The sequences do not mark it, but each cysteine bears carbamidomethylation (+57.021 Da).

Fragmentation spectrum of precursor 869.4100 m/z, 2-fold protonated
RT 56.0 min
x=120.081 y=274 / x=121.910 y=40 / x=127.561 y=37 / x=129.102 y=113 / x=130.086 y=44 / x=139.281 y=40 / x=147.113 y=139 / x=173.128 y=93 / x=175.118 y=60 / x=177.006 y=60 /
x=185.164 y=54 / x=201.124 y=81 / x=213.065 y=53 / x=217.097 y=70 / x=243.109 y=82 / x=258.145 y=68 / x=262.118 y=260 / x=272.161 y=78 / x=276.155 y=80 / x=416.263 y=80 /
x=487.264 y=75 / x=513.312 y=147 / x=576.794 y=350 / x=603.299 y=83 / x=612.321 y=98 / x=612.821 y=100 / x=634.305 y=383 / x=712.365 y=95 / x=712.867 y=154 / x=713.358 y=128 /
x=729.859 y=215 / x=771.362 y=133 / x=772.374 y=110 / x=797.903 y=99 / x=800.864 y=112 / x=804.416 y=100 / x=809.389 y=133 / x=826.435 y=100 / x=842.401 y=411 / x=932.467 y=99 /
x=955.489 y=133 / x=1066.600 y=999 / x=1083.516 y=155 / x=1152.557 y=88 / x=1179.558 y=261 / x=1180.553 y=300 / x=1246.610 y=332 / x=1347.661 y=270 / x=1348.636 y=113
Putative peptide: FNQTYQLAHGTAEEK isolated at M+1
P(correct): 85%
Competing matches: other, 15%
Formula: C76H113N21O26 | Monoisotopic mass: 1735.8166 Da | Share of listed intensity explained: 35% | Cleavages seen: 9 of 14 | Precursor neutral mass: 1736.805 Da (M+1 peak)
Peak assignments:
immonium F	120.081
y_1-18	129.102
y_1-17	130.086
y_1	147.113
y_2-18	258.145
b_2	262.118
y_2	276.155
y_6	634.305
y_7	771.362
y_8	842.401
y_9	955.489
y_11	1246.610
y_12	1347.661

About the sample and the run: The sample material stems from Homo sapiens. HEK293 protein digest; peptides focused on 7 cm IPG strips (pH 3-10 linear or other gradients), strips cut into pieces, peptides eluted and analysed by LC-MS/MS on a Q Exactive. Sample conditions: run type: fraction series; strain: HEK293; material: cells; dose: 250 µg peptide; fraction: 06. The digest was prepared with trypsin. The peptide ions were fragmented by HCD.